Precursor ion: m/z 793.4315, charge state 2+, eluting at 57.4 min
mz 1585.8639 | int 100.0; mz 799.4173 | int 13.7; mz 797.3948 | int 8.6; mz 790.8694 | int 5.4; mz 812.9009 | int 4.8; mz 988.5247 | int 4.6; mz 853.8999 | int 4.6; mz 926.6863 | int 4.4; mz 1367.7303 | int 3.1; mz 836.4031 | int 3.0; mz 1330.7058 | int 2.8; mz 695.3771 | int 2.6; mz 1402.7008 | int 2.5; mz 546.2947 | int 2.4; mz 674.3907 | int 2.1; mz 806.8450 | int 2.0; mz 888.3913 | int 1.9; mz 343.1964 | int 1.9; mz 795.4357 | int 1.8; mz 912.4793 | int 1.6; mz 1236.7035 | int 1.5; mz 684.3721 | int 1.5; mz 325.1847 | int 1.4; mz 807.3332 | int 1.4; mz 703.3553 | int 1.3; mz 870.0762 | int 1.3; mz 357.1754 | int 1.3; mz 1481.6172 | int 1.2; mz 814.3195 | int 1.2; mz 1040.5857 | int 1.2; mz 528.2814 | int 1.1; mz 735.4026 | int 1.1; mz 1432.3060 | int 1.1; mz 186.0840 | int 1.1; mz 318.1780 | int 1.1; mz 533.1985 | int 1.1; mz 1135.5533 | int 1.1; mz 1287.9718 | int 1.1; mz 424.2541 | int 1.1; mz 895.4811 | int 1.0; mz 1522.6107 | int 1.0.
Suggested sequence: AAISVNDAGLKPVMVT
Assignment confidence: 0.90
Other contenders: none in contention
Mods: none
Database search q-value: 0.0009
Observed mass: 1584.848 Da
Cleavage: one end was not made by the enzyme
Annotated peaks: 325.1847: b4-H2O+ | 343.1964: b4+ | 424.2541: b5-H2O+ | 528.2814: y5-H2O+ | 546.2947: y5+ | 674.3907: y6+ | 684.3721: b14++ | 912.4793: b10+ | 1040.5857: b11+ | 1236.7035: b13+ | 1330.7058: y13+ | 1367.7303: b14+ | 1585.8639: precursor+

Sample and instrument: The sample comes from Cuniculiplasma divulgatum. Experimental condition: strain: S5 (JCM 30642T); material: cells; medium: modified DSMZ medium 88. Proteolysis was carried out with trypsin.